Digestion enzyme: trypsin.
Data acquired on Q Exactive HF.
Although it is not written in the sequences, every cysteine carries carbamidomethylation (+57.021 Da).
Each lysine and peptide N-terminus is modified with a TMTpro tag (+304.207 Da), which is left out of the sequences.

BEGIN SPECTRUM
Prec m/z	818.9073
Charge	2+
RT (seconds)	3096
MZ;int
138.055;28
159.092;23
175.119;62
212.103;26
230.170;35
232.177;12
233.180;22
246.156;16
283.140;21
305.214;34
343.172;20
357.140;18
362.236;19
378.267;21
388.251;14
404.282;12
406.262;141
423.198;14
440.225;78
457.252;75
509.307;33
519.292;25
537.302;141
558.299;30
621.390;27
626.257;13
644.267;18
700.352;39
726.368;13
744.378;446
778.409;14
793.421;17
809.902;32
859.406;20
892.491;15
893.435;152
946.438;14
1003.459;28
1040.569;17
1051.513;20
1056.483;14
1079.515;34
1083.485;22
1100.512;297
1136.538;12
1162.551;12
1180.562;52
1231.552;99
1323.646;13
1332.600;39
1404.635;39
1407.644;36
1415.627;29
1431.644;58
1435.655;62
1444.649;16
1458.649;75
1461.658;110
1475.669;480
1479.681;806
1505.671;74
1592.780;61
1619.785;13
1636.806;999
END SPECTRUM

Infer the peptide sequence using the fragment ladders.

Since the precursor at m/z 818.9073 has charge 2+, its neutral mass is 1635.800 Da.

With water plus a proton (19.018) as the starting point, the y ladder from the C-terminus reads:
y1 175.119: +156.101 = R
y2 246.156: +71.037 = A
y4 457.252: +211.096 = a mass that would fit N + P
y5 558.299: +101.047 = T
y6 744.378: +186.079 = W
y7 859.406: +115.028 = D
y8 946.438: +87.032 = S
y9 1003.459: +57.021 = G
y10 1100.512: +97.053 = P
y11 1231.552: +131.040 = M
Last y -> MH+ (whole peptide): 405.26 = T with the terminal +304.21

The b ions, taken from the N-terminus, build up from a proton (1.007):
b1 406.262: +405.255 = T with the terminal +304.21
b2 537.302: +131.040 = M
b(n) 778.409: +241.107 = a gap, not read here
b(n) 893.435: +115.026 = D
b(n) 1079.515: +186.080 = W
b(n) 1180.562: +101.047 = T

Reading, N- to C-terminus: TMPGSDWT<211.096>AR (unresolved stretches are given as masses).

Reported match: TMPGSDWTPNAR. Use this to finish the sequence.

PN weighs 211.096, for the gap of 211.096.
Total: 1635.800 Da calculated, 1635.800 Da from the precursor.

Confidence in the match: firm, 99%
Peak labels: p (1636.806) | y6 (744.378) | y10 (1100.512) | b6 (893.435) | b2 (537.302) | b1 (406.262) | y11 (1231.552) | y4-NH3 (440.225) | y4 (457.252) | y1 (175.119) | b8 (1180.562) | intact tag (305.214) | b7 (1079.515) | a2 (509.307) | p-H2O 2+ (809.902) | y5 (558.299) | y9 (1003.459) | b2-H2O (519.292) | W immonium (159.092) | y10-NH3 (1083.485) | a1 (378.267) | PNA internal (283.140) | a7 (1051.513) | y3-NH3 (343.172) | y7 (859.406) | PGSD internal (357.140) | PGSDWT internal (644.267) | y2 (246.156) | y8 (946.438) | b5 (778.409) | y6-H2O (726.368) | b8-H2O (1162.551)